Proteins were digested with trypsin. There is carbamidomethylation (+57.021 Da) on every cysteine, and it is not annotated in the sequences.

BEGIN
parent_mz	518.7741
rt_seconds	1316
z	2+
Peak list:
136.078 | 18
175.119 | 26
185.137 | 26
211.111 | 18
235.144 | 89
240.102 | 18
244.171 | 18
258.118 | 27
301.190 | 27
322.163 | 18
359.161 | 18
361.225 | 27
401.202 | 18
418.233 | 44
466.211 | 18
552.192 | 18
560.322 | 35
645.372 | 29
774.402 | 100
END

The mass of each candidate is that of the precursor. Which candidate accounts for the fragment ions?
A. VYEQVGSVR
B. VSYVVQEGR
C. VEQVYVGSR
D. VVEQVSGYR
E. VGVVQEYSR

A.

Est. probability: 0.99
Marked peaks:
136.08 imm(Y)
175.12 y1
235.14 a2
361.23 y3
418.23 y4
645.37 y6
774.40 y7